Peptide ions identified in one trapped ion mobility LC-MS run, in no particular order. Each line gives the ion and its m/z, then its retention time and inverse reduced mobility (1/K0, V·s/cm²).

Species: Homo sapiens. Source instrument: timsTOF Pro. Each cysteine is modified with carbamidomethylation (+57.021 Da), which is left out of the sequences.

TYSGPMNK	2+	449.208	17.3	0.776
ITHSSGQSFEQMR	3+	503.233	25.1	0.775
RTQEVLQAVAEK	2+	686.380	31.2	1.027
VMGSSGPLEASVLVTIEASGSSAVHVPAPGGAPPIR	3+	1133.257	92.9	1.181
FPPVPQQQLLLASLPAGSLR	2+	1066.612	92.8	1.224
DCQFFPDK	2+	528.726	44.4	0.835
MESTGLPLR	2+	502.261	41.5	0.828
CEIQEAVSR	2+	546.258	28.3	0.868
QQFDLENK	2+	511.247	31.3	0.842
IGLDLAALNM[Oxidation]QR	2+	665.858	66.6	0.959
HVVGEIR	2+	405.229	14.5	0.788
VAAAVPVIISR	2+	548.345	54.9	0.880
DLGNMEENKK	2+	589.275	18.4	0.887
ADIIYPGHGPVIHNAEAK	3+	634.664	39.3	0.910
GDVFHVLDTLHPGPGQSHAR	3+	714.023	55.5	0.917
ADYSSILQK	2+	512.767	42.7	0.849
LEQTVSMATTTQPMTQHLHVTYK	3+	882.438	52.7	1.010
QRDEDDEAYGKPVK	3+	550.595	16.5	0.820
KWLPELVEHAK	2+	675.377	43.8	0.972
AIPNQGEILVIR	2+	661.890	60.8	0.962
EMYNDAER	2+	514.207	19.9	0.862
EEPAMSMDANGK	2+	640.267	30.3	0.918
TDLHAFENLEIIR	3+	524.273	71.6	0.829
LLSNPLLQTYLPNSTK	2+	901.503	78.8	1.102
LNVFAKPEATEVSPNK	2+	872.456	44.7	1.099
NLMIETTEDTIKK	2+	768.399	45.1	1.030
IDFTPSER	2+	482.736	37.2	0.817
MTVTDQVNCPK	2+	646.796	32.1	0.940
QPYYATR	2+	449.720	19.3	0.813
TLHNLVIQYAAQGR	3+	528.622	48.9	0.820
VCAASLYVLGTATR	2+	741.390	62.5	1.017
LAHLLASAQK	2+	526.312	25.8	0.859
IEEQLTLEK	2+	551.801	40.8	0.877
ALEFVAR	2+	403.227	40.1	0.761
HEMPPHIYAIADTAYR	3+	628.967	48.3	0.898
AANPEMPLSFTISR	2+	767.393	70.2	1.008
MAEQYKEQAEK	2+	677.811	16.6	0.952
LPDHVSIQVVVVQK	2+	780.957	56.8	1.041
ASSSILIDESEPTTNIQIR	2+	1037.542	64.2	1.182
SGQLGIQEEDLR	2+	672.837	44.3	0.969
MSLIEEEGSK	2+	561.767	37.6	0.860
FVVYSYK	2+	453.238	42.2	0.787
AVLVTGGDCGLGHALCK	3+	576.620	48.7	0.872
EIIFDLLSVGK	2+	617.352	93.2	0.939
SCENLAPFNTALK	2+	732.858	56.7	0.992
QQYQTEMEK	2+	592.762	21.0	0.923
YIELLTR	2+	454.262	50.8	0.820
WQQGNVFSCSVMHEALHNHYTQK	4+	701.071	53.4	0.936
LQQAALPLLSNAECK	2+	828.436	63.7	1.052
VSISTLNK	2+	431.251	31.4	0.778
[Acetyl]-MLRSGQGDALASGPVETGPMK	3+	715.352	60.0	0.892
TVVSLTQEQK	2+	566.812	31.2	0.873
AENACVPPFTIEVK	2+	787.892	65.5	1.001
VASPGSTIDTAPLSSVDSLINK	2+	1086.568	80.7	1.229
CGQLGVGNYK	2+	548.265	30.1	0.875
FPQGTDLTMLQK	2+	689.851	59.1	0.970
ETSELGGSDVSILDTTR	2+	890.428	60.1	1.065
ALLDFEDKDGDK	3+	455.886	45.5	0.770
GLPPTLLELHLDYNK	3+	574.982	75.7	0.861
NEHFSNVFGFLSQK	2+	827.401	70.0	1.045
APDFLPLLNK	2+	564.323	77.0	0.878
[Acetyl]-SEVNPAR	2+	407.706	15.1	0.757